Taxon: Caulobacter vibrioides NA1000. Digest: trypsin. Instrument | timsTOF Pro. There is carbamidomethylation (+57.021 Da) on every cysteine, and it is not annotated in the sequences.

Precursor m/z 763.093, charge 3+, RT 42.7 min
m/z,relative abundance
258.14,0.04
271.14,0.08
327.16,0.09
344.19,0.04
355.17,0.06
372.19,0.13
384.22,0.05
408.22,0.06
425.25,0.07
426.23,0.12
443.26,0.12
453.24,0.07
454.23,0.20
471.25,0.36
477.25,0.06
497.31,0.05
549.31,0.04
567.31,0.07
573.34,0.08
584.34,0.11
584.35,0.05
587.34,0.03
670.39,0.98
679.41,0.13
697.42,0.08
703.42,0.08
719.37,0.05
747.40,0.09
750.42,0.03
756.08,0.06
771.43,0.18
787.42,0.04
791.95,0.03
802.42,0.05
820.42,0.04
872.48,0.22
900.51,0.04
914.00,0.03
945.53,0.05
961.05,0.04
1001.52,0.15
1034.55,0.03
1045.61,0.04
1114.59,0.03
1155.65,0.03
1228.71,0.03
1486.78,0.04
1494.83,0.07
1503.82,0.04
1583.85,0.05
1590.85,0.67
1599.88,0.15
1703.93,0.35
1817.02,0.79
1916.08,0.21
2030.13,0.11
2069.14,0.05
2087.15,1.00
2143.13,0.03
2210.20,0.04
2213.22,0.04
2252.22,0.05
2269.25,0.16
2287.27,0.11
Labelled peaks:
573.34	y5
670.39	y6
771.43	y7
872.48	y8
1001.52	y9
747.40	y13^2
1590.85	y14
1703.93	y15
1817.02	y16
1916.08	y17
2030.13	y18
2087.15	y19
258.14	b3
372.19	b4
471.25	b5
584.34	b6
697.42	b7
587.34	b11^2
787.42	y14-NH3^2
900.51	y16-NH3^2
2069.14	y19-H2O
355.17	b4-NH3
453.24	b5-H2O
454.23	b5-NH3
567.31	b6-NH3
679.41	b7-H2O
1155.65	b11-H2O
1599.88	b15-H2O
344.19	a4
443.26	a5
2287.27	precursor
271.14	GNV internal
384.22	LGNV internal
477.25	IPHE internal
719.37	PHELLE internal
Matches:
1) SLGNVIIPHELLETTPGEVIR, probability 99%
Molecular formula: C102H171N27O32